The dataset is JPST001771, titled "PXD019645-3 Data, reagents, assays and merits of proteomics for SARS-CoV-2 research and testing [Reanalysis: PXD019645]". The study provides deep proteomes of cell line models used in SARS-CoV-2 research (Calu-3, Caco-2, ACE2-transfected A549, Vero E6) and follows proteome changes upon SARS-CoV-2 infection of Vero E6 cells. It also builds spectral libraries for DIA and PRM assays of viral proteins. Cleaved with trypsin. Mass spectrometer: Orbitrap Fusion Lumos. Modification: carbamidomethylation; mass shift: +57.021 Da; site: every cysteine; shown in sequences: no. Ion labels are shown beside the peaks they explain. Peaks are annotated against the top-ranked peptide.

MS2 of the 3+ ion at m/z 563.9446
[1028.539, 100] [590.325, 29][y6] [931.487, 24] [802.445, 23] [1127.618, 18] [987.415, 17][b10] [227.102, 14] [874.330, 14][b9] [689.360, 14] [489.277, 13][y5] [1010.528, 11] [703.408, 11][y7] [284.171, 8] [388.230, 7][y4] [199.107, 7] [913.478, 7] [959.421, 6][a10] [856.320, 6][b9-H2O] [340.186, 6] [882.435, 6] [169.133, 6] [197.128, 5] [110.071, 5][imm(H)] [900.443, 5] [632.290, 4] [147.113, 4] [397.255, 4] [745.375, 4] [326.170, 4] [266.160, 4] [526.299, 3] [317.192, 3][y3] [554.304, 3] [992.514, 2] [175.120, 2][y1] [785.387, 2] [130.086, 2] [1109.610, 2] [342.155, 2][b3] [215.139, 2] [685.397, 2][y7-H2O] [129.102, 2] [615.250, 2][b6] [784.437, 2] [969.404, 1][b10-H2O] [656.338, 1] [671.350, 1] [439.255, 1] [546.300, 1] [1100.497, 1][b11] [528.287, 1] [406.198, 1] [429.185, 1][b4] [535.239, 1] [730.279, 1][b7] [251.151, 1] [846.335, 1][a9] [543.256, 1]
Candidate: GFHSGEDSGLITTAAAR
Assignment confidence: 99%
Chemical formula: C71H112N22O26 | Calculated mass: 1688.8118 Da | Mass error: +0.1 ppm | Cleavages seen: 11 of 16 | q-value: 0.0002 | Measured neutral mass: 1688.812 Da
Probably mixed in: VPELYEIHK, 2+, precursor 564.31. Ions: y1 147.113, b2 197.128, y2 284.171, b3 326.170, y3 397.255, b4 439.255, y4 526.299, y5 689.360, y6 802.445, y7 931.487, y8 1028.539